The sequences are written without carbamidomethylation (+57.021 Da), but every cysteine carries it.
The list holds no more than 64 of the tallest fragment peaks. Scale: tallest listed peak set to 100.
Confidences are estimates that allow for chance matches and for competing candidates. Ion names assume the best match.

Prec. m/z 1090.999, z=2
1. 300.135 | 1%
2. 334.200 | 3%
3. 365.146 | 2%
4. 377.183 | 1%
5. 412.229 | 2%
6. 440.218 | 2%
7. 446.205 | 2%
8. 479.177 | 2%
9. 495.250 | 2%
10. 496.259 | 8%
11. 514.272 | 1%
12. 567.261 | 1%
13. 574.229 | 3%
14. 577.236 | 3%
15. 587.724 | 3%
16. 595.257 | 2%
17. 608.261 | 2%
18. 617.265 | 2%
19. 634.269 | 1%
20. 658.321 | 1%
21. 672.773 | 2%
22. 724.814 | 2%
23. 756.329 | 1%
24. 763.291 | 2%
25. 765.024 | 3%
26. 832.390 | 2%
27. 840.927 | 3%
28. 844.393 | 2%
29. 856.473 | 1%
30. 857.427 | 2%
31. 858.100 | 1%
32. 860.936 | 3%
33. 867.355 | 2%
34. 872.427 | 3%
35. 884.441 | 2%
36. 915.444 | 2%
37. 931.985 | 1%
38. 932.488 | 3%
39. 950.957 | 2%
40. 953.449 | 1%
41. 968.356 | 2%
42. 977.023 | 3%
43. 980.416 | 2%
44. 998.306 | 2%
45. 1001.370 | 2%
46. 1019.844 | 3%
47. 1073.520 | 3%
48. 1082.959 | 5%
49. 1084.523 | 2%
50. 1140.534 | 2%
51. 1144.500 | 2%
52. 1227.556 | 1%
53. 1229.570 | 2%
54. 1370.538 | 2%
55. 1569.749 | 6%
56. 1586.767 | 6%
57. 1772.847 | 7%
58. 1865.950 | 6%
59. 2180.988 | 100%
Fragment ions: 495.250: y4, 567.261: a5, 577.236: b5-H2O, 595.257: b5, 634.269: b6-H2O, 658.321: y5, 857.427: y7, 867.355: b8, 1569.749: y15-NH3, 1586.767: y15, 1772.847: y17, 2180.988: prec
Proposed peptides:
1. YNMSVGQSELASGQAYYNAK (90%)
Mods: none; Elemental formula: C94H141N25O33S; Monoisotopic mass: 2179.9844 Da; Intensity explained: 55%; Bond coverage: 6 of 19; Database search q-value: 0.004; Measured neutral mass: 2179.983 Da; Termini: one end was not made by the enzyme; Order not shown by the fragments: Y1-M3, S4-V5, G6-S8, E9-G13, Q14-A15, Y17-K20

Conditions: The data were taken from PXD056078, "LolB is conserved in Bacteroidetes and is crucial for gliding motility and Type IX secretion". The sample was obtained from Flavobacterium johnsoniae. Membranes pelleted by ultracentrifugation, inner membrane solubilized with N-lauroylsarcosine; FASP trypsin digestion; nanoElute2 60 min gradient, C18 25 cm column; timsTOF Pro PASEF; PEAKS label-free quantification. Digestion protease: trypsin. Mass spectrometer used: timsTOF Pro.